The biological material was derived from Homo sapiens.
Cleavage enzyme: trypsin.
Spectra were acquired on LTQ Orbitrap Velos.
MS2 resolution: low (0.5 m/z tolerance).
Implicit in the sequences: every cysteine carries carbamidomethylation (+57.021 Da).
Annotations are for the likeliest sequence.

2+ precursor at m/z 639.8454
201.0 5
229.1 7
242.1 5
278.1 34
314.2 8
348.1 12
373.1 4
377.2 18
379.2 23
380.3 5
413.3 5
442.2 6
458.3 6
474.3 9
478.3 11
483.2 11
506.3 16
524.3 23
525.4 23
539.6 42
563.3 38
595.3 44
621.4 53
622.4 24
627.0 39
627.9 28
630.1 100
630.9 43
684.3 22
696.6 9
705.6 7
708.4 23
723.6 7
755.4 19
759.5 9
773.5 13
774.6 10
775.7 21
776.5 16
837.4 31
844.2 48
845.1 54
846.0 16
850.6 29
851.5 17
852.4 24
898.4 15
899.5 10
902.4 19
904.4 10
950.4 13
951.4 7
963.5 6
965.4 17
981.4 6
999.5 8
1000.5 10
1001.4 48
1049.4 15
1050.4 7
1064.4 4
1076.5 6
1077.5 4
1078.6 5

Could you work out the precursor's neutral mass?
Mass (neutral) 1277.676 Da, computed as (m/z − 1.00728) × 2.

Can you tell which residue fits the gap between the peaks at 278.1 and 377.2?
The residue mass of valine (V) is 99.1, which matches the gap of 99.1.

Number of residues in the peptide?
The peptide has 11 residues.

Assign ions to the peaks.
ion	m/z
b2	201.0
y2	278.1
b3	314.2
y3	377.2
b4	442.2
y8^2	483.2
y4-H2O	506.3
y4	524.3
y9^2	539.6
y5	595.3
b6	684.3
y6	708.4
b7	755.4
y7	837.4
b8	902.4
y8	965.4
b9	1001.4
y9	1078.6

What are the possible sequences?
- AEIQELAM[Oxidation]VPR[Label:13C(6)]	almost certain

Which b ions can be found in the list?
b2, b3, b4, b6, b7, b8 and b9.

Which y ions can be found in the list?
y2, y3, y4, y5, y6, y7, y8 and y9.

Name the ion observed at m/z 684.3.
m/z 684.3 is identified as b6, representing the first 6 residues (AEIQEL), charge 1+.

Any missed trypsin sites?
Count: 0.